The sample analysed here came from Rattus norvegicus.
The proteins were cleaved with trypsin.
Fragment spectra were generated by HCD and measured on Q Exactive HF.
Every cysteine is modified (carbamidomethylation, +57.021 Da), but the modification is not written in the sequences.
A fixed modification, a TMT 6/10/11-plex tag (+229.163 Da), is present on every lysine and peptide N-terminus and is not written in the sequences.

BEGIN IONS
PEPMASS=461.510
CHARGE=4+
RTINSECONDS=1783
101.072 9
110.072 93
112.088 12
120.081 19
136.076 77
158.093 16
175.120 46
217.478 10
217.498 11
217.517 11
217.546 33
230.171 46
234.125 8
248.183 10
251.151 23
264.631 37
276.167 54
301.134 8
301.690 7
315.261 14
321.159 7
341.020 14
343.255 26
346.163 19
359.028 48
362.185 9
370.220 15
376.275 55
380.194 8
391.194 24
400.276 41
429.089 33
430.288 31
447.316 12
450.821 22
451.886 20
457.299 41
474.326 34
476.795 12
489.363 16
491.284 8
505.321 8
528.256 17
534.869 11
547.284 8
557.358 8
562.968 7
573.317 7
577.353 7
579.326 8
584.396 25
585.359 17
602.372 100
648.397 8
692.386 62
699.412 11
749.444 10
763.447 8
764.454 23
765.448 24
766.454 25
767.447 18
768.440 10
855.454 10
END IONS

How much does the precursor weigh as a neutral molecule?
1842.011 Da, obtained as 4 × (m/z − 1.00728).

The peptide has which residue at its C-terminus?
It is lysine (K).

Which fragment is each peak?
376.275 y1+, 505.321 y2+, 602.372 y3+, 301.690 y3++, 370.220 y4++, 491.284 y6++, 343.255 b1+, 400.276 b2+, 457.299 b3+, 585.359 b4+, 315.261 a1+, 362.185 int(ELH-H2O), 380.194 int(ELH), 101.072 immonium Q, 110.072 immonium H, 136.076 immonium Y, 230.171 intact tag

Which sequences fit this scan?
LGGQNYELHPEK [0.99]

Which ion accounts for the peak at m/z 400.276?
The ion b2+ accounts for m/z 400.276: the first 2 residues (LG), charge 1+.

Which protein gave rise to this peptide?
Cathepsin D (Ctsd, P24268), residues 337 to 348.

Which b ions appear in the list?
b1, b2, b3 and b4.

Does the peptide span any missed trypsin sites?
Count: 0.